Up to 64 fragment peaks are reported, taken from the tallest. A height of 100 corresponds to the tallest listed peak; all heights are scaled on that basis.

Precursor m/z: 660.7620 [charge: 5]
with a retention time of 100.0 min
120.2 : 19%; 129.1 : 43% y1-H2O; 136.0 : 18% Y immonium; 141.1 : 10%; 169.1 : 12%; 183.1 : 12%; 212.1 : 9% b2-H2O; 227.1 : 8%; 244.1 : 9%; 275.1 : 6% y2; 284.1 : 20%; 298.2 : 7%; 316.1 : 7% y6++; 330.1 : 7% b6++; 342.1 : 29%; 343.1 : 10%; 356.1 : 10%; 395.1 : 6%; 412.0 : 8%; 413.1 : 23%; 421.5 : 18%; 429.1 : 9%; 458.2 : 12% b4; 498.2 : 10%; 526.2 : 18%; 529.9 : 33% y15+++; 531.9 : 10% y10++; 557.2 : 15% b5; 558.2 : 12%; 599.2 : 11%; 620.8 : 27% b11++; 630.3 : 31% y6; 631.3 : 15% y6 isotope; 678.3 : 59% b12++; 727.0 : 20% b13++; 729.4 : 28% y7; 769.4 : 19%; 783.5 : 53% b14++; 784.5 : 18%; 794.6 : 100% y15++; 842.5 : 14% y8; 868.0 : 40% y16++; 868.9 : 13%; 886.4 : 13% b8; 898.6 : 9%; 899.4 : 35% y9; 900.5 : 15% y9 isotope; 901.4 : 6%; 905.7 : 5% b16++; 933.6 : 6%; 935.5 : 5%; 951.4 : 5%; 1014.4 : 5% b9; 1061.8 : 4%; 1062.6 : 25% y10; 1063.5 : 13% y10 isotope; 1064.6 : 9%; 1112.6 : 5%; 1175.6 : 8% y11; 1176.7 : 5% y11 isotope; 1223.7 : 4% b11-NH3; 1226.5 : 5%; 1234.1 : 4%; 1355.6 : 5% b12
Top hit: KTLDVTVEKPEDPLFPADELYGIVGANLKK
P(correct): 99%
Elemental formula: C151H243N35O47
Mass error: +1.1 ppm
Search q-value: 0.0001
Order not shown by the fragments: K1-D4, V7-E8, P10-E11, A17-E19, G25-L28

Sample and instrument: Species of origin: Xenopus laevis. The sample: material: egg extract; extract: biotinylated H3.3 N-terminal tail peptide pull-down, streptavidin beads. Enzymatic digestion was performed using trypsin. Data were collected with HCD fragmentation on Orbitrap Fusion. Fragment tolerance: 0.5 m/z.